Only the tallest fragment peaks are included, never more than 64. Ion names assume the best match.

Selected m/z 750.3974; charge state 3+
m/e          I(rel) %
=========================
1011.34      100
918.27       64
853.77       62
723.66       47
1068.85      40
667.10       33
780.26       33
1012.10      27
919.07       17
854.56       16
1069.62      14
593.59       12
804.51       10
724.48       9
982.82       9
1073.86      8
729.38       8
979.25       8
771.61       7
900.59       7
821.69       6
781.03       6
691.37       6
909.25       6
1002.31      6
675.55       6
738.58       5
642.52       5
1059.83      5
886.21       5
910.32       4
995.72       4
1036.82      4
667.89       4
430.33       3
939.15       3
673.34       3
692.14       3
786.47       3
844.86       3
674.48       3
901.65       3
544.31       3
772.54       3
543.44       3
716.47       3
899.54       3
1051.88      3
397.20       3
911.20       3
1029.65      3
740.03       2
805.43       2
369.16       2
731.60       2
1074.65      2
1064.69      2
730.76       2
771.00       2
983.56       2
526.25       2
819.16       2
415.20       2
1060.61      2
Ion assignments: y4 = 430.33; y5 = 543.44; y6 = 642.52; y7 = 771.61; y8 = 900.59; y9 = 1029.65; y10^2 = 593.59; y11^2 = 667.10; y12^2 = 723.66; y13^2 = 780.26; y14^2 = 853.77; y15^2 = 918.27; y16^2 = 982.82; y17^2 = 1011.34; y18^2 = 1068.85; b4 = 415.20; b5 = 544.31; b6 = 691.37; b9 = 1064.69; b6-H2O = 673.34; b7-H2O = 786.47; b8-H2O = 899.54; b7 or b13^2 = 804.51; y7+i = 772.54; y8+i = 901.65
Call: LDGEEFLIM[Oxidation]REEEVLGILK
Est. probability: 99%
Other possibilities: none close
Modifications: oxidation on M9 | Calculated mass: 2248.1661 Da | Precursor error: +1.9 ppm | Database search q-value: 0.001 | From protein: Co-chaperonin GroES (groES, A0A7W8E5M4) | Protein positions: 80-98 | Order not shown by the fragments: G16-K19

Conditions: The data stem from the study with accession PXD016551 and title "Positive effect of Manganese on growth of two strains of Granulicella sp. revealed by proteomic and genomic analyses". In terms of species, the sample is from Granulicella sp. Sample details: strain: 5B5; genome: CP046444; material: cells (cytosolic protein extract); time: day 4 of growth; medium: PSYL5 medium. The peptides result from digestion with trypsin. Instrument: LTQ Orbitrap Velos (fragmentation by CID). Fragment tolerance: 0.5 m/z.